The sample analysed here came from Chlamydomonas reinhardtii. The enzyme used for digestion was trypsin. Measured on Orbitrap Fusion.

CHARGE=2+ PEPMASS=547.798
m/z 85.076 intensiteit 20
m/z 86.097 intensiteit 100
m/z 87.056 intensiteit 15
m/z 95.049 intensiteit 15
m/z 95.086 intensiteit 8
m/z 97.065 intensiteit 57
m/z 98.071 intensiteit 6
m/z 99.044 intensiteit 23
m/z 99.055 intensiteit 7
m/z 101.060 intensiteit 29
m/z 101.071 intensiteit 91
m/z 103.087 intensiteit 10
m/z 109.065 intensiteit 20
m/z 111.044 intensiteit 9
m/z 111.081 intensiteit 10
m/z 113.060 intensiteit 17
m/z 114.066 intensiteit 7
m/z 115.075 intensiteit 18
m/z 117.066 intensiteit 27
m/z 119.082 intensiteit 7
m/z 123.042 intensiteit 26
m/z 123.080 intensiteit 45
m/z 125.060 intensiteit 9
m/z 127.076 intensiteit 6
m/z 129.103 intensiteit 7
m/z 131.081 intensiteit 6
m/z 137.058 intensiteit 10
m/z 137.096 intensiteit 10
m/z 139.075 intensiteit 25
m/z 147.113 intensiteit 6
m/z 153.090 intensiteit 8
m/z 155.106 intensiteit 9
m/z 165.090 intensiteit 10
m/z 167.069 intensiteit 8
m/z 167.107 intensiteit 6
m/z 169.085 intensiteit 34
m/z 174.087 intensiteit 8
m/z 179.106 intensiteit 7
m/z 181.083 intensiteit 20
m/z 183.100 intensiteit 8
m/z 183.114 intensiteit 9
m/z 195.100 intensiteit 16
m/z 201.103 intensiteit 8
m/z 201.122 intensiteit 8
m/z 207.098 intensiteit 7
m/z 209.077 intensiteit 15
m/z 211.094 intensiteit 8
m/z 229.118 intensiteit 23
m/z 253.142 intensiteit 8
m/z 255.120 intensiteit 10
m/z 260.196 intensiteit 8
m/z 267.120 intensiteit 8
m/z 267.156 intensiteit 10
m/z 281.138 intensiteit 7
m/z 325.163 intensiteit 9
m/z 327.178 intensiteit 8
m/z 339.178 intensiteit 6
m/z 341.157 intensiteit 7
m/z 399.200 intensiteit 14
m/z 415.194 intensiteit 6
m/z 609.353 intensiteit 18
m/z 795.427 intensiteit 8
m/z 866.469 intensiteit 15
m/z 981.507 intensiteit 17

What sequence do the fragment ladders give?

Precursor: m/z 547.798; charge: 2+; neutral mass: 1093.581 Da.

Reading the y ions from the C-terminus, with water plus a proton (19.018) as the start:
y1 147.113: +128.095 = K
y2 260.196: +113.083 = L/I
y? 609.353: +349.157 = possibly W + Y
y? 795.427: +186.074 = W
y? 866.469: +71.042 = A
y? 981.507: +115.038 = D
MH+ minus the last y ion: 113.08 = L/I

So far the sequence reads LDAW{349.157}LK, with masses in place of the unread parts. Leu and Ile weigh the same, so both are written L.

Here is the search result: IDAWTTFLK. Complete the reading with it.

349.157 = TTF (calculated 349.164)
Total: 1093.581 Da calculated, 1093.581 Da from the precursor.

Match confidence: 99%
Peak labels: immonium L/I 86.097, y1-H2O 129.103, y1 147.113, a2 201.122, b2 229.118, y2 260.196, y5 609.353, y6 795.427, y7 866.469, y8 981.507